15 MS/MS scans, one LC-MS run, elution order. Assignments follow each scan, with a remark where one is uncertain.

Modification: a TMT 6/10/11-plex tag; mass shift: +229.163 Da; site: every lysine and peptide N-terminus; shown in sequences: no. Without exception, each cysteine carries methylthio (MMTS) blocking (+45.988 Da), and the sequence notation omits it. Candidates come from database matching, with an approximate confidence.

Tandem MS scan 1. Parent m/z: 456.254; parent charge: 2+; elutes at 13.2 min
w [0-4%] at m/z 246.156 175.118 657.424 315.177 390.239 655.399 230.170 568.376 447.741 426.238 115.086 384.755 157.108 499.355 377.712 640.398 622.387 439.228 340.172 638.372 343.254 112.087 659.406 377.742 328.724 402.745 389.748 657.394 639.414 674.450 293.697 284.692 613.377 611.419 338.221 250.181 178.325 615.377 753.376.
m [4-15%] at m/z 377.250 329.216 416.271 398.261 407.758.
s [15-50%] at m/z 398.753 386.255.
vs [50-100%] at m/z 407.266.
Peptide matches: no reliable match
Precursor neutral mass: 910.493 Da

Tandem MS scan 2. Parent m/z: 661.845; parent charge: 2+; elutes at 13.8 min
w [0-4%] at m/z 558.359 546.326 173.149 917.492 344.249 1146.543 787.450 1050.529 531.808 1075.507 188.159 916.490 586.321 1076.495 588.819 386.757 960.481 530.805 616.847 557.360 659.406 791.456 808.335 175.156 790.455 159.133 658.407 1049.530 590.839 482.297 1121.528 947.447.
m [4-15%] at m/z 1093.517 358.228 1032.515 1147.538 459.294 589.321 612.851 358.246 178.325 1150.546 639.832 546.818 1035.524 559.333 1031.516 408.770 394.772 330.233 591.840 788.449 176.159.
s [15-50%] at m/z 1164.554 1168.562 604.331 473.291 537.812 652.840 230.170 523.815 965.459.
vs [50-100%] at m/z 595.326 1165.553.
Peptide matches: no reliable match
Precursor neutral mass: 1321.675 Da

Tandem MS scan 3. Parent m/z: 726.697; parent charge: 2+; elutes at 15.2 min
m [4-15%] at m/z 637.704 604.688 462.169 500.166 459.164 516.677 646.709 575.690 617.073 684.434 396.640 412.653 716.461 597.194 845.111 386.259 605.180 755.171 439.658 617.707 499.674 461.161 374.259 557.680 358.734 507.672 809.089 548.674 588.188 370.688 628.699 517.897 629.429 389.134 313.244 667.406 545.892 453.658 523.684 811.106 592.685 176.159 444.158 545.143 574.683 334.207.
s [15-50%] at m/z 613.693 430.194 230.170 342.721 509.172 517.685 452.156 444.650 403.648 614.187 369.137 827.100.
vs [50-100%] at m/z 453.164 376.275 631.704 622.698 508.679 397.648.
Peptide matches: no reliable match
Precursor neutral mass: 1451.379 Da

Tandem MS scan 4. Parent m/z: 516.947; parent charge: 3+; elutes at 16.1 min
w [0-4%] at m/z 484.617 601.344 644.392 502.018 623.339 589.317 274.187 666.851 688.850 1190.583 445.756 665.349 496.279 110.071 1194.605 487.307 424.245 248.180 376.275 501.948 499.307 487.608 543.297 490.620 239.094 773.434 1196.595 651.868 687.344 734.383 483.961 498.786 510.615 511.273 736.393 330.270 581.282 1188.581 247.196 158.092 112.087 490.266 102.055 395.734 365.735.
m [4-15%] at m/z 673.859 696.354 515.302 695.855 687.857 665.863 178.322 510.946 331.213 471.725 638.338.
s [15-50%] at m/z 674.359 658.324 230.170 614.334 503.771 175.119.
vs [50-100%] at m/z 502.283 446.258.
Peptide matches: none found
Precursor neutral mass: 1547.819 Da

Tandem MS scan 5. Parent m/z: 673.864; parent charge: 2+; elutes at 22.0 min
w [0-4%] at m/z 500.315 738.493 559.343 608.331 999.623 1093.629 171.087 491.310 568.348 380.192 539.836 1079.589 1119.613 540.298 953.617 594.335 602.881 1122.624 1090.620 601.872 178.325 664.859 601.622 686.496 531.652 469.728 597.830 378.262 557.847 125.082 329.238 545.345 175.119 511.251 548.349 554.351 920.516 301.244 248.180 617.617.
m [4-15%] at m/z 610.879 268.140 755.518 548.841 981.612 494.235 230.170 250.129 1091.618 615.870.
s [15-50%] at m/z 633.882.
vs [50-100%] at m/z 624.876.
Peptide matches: unassigned
Precursor neutral mass: 1345.713 Da

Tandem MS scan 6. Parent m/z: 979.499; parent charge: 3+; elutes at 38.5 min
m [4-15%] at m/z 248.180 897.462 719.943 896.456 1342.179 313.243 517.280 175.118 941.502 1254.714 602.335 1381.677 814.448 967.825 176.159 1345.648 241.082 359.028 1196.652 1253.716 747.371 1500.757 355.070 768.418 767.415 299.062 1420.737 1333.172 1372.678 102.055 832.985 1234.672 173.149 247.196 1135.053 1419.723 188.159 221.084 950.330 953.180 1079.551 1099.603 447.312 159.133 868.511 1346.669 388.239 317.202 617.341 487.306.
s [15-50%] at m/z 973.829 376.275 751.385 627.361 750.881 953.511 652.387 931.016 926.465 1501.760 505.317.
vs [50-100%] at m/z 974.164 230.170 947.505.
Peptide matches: no reliable match
Precursor neutral mass: 2935.475 Da

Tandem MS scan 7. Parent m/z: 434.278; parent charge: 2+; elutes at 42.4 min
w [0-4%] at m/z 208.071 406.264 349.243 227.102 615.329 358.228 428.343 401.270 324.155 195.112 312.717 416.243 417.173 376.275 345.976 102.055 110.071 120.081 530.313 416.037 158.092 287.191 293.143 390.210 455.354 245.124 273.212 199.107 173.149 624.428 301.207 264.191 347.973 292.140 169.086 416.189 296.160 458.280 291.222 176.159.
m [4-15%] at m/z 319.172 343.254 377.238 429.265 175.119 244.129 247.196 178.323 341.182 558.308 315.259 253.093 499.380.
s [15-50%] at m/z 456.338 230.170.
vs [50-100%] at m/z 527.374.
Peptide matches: not identified
Precursor neutral mass: 866.541 Da

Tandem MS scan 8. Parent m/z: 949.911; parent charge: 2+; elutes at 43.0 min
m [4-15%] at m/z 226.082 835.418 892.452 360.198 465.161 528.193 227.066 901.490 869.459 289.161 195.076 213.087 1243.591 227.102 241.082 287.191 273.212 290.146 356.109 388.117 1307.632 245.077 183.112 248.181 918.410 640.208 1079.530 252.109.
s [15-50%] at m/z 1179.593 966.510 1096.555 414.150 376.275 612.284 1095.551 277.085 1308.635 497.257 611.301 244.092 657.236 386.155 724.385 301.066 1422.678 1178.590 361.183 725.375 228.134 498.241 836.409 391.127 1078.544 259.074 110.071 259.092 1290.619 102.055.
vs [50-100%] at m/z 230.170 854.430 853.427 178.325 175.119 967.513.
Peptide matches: unidentified
Precursor neutral mass: 1897.807 Da

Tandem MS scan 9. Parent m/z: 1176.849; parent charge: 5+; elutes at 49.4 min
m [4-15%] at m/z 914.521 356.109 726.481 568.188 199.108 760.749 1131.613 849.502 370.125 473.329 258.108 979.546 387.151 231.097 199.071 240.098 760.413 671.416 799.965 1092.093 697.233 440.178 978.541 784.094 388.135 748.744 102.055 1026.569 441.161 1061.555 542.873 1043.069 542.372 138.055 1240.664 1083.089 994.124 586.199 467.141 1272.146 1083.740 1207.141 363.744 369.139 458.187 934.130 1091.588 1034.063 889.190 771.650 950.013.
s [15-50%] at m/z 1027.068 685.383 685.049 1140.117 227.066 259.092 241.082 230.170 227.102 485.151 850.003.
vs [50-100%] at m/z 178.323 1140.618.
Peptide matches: none found
Precursor neutral mass: 5879.209 Da

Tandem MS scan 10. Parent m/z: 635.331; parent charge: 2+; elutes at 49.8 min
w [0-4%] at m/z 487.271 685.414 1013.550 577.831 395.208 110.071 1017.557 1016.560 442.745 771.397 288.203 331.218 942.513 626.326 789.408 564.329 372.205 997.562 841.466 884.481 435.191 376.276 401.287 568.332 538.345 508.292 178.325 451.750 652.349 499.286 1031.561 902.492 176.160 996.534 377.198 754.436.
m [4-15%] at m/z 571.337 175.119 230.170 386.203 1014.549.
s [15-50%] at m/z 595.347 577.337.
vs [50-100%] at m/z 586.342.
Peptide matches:
- TSS[Phospho]FHLLR (leaning, 70%)
- TS[Phospho]SFHLLR (doubtful, 20%)
Organism: Mus musculus | Precursor neutral mass: 1268.647 Da
Fragment matches under the best match:
mz,ion
110.071,immonium H
175.119,y1
230.170,intact tag
288.203,y2
331.218,b1
386.203,b5-H3PO4^2
401.287,y3
435.191,b5^2
442.745,b6-H3PO4^2
487.271,b3-H3PO4
499.286,b7-H3PO4^2
538.345,y4
586.342,precursor-H3PO4^2
626.326,precursor-H2O^2
685.414,y5
754.436,y6-H3PO4
771.397,b5-H3PO4
841.466,y7-H3PO4
884.481,b6-H3PO4
997.562,b7-H3PO4

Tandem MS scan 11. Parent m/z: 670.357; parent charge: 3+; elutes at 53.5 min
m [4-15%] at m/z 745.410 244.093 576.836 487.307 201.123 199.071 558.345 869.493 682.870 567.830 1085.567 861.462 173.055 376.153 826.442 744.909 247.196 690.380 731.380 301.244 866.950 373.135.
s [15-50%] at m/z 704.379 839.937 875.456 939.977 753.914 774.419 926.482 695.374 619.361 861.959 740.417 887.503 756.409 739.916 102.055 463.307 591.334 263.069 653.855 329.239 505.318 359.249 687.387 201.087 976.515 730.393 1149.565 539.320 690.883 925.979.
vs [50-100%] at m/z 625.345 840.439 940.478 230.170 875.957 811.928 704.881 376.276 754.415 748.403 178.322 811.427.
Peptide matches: none found
Precursor neutral mass: 2008.049 Da

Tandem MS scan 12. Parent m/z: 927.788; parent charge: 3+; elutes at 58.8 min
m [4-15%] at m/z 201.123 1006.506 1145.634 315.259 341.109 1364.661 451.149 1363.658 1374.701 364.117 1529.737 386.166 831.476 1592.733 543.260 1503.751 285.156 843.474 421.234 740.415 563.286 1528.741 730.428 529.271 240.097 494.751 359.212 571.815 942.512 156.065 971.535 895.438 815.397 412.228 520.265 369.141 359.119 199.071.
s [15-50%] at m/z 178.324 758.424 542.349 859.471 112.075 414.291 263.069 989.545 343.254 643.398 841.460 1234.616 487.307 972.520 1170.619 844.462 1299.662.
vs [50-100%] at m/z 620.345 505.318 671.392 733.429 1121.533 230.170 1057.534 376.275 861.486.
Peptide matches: unassigned
Precursor neutral mass: 2780.342 Da

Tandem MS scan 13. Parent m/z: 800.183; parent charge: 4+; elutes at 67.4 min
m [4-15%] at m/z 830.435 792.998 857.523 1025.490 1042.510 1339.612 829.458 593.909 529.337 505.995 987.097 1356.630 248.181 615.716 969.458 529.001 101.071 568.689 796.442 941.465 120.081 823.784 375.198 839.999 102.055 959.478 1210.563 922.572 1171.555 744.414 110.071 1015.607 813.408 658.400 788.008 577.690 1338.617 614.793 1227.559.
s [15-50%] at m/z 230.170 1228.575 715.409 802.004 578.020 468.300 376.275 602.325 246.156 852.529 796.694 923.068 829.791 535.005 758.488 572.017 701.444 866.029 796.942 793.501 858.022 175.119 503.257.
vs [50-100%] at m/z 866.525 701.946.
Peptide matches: unassigned
Precursor neutral mass: 3196.703 Da

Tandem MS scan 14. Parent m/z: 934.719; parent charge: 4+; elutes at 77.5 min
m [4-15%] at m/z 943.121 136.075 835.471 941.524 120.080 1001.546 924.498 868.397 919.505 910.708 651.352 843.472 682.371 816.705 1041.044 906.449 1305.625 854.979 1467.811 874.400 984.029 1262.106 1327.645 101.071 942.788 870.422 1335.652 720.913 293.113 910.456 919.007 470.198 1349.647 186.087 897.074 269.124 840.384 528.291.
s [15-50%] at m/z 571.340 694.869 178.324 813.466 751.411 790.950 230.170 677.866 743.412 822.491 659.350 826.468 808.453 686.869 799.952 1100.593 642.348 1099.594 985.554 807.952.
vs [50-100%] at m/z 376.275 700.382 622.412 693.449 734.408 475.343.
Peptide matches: none found
Precursor neutral mass: 3734.847 Da

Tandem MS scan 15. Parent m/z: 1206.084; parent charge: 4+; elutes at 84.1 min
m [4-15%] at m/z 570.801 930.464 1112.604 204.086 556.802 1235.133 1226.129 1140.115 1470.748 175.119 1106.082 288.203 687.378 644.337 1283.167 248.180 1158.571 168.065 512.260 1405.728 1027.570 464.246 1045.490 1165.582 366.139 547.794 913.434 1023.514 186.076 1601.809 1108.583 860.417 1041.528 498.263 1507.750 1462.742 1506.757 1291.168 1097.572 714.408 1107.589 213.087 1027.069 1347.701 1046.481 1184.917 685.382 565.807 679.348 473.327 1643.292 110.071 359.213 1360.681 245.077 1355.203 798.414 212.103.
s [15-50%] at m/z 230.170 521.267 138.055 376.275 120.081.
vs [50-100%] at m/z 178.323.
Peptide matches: unidentified
Precursor neutral mass: 4820.307 Da

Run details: Species of origin: Mus musculus. The study asks how the natural compound Corylin delays aging in mice, using proteome, phosphoproteome and lysine acetylome profiling of quadriceps, kidney and liver from male and female mice. Young, aged, and aged Corylin-treated mice are compared, with samples multiplexed by TMT 10-plex labeling alongside a pooled reference channel. These runs are the phosphoproteome part. The sample: strain: C57BL/6J; material: quadriceps muscle; extract: TiO2 phosphopeptide enrichment (acetyl-lysine flow-through); sex: female; mixed groups: young, aged, aged + Corylin, pooled reference. Proteolytic enzyme: trypsin. Mass spectrometer: Orbitrap Fusion Lumos.